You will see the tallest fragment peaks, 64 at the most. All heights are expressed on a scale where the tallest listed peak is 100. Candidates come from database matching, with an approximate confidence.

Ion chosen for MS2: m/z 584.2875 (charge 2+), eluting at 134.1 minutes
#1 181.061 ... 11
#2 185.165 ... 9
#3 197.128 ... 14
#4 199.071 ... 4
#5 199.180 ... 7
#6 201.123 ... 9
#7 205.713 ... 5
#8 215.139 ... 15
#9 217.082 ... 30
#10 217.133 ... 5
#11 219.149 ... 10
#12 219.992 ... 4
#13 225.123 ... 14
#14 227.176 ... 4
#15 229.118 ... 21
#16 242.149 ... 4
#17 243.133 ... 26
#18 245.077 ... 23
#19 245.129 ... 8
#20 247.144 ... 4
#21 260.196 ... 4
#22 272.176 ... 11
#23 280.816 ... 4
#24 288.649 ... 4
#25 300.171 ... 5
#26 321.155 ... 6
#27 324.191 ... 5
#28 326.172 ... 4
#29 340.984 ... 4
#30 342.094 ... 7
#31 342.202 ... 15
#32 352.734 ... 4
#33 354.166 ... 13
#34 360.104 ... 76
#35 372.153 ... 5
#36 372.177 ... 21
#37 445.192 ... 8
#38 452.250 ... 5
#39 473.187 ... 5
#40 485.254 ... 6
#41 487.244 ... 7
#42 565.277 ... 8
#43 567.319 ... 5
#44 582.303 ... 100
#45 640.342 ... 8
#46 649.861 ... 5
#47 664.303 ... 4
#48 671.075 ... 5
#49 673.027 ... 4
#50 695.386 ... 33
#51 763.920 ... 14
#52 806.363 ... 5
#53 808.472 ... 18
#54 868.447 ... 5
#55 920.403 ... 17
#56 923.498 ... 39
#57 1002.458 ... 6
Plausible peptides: {"DEDLLPFYR": 0.99}
Modified residues: none; Theoretical neutral mass: 1166.5608 Da; Mass error: -0.3 ppm; Explained intensity: 59%; Cleavages seen: 5 of 8; Protein: Magnesium-protoporphyrin IX monomethyl ester oxidative cyclase, 66 kDa subunit (bchE, H2VFK1); Organism: Chlorobaculum tepidum; Order not fixed by the main ion series: D1-E2, F7-R9
Assigned peaks: 199.180 [int LL-CO], 201.123 [int DL-CO], 217.082 [a2], 217.133 [int PF-CO], 227.176 [int LL], 229.118 [int DL], 245.077 [b2], 245.129 [int PF], 321.155 [y2-NH3], 342.094 [b3-H2O], 342.202 [int DLL], 360.104 [b3], 445.192 [a4], 473.187 [b4], 485.254 [y3], 565.277 [y4-NH3], 582.303 [y4], 695.386 [y5], 808.472 [y6], 923.498 [y7]

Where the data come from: Taxon: Chlorobaculum tepidum TLS. The sample: material: whole cell lysate; time: 40 hours post incubation. For digestion, trypsin was used. Fragmented by HCD.